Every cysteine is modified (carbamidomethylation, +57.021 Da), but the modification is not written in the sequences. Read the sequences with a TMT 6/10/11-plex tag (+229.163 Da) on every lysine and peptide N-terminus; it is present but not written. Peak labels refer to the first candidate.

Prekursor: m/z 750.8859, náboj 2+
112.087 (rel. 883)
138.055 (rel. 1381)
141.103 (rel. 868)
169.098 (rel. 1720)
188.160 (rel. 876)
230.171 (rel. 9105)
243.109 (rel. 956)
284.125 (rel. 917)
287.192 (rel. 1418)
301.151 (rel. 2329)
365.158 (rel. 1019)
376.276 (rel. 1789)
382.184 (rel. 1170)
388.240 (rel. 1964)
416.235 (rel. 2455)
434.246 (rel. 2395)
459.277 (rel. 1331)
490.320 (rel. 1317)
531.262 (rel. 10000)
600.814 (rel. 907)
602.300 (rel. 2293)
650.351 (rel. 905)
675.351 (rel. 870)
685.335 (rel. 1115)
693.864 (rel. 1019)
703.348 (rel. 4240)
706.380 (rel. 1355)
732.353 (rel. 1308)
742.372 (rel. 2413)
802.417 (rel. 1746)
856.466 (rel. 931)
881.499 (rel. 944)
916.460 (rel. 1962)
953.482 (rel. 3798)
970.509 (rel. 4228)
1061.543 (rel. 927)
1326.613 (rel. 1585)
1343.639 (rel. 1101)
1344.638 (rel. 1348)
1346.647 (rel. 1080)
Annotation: 531.26 b(2); 970.51 b(7); 953.48 b(7)-NH3; 416.24 b(1); 742.37 precursor-NH3²⁺; 388.24 a(1); 1326.61 b(9); 685.34 b(4); 112.09 immonium R-NH3
Ranked matches:
  WN[Deamidated]PGLTAY[Phospho]LR, 45%
  WNPGLTAY[Phospho]LR selected as M+1, 35%
  WN[Deamidated]PGLT[Phospho]AYLR, 10%

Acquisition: Origin (species): Mus musculus. Sample conditions: strain: C57BL/6J; material: pancreatic islets.